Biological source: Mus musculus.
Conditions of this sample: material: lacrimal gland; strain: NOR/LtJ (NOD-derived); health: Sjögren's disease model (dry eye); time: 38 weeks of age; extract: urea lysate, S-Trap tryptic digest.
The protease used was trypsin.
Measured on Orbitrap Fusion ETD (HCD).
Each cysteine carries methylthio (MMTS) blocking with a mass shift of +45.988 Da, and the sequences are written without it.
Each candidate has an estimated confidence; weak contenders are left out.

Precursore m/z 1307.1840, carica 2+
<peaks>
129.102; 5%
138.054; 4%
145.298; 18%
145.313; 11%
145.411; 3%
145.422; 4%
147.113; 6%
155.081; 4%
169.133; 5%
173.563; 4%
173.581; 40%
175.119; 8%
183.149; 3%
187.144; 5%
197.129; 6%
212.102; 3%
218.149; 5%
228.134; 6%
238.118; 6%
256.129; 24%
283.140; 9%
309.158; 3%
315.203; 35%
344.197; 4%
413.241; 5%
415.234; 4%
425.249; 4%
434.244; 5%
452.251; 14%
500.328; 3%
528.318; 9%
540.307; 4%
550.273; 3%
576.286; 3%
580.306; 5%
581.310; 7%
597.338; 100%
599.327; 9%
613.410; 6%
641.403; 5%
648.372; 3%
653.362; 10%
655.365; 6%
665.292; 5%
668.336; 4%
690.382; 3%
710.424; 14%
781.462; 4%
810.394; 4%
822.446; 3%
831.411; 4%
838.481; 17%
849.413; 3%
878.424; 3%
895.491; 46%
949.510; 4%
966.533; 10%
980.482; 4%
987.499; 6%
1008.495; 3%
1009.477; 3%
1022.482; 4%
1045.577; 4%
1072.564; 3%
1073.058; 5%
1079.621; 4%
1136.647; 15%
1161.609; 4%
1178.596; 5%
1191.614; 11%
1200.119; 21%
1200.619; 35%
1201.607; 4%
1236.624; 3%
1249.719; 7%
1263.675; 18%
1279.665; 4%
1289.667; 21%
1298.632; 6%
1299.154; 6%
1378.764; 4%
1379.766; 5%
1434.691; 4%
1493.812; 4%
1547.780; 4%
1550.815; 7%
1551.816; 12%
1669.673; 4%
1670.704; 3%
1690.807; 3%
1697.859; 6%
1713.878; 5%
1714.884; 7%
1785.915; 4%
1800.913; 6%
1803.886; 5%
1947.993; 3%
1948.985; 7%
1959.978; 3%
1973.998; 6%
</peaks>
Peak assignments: y1 (147.113), y2 (218.149), y3 (315.203), y6 (597.338), y7 (710.424), y8 (781.462), y9 (838.481), y10 (966.533), y11 (1079.621), y12 (1136.647), y13 (1249.719), y14 (1378.764), y15 (1493.812), y16 (1550.815), y17 (1713.878), y18 (1800.913), y19 (1947.993), y21 2+ (1072.564), y24 2+ (1200.119), y1-H2O (129.102), y4-H2O (425.249), y6-NH3 (580.306), y10-NH3 (949.510), y24-NH3 2+ (1191.614), b2-H2O (197.129), b5-H2O (452.251), b7-H2O (648.372), a2 (187.144), internal PGT-H2O (238.118), internal PGT (256.129), internal PGQ (283.140), internal PVF (344.197), internal ELGL (413.241), y21 2+ iso1 (1073.058), y24 2+ iso1 (1200.619), y14 iso1 (1379.766), y16 iso1 (1551.816), y17 iso1 (1714.884), y19 iso1 (1948.985)
Peptide call: TLPGTPVFSYGDELGLQGALPGQPAK, 0.98
Mods: none | Calculated monoisotopic mass: 2612.3486 Da | Precursor mass error: +1.8 ppm | Bonds covered: 19 of 25 | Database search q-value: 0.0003 | Source protein: Amino acid transporter heavy chain SLC3A2 (Slc3a2, P10852) | Location: 353-378 | Protein's organism: Mus musculus | Measured neutral mass: 2612.353 Da | Termini: one end was not made by the enzyme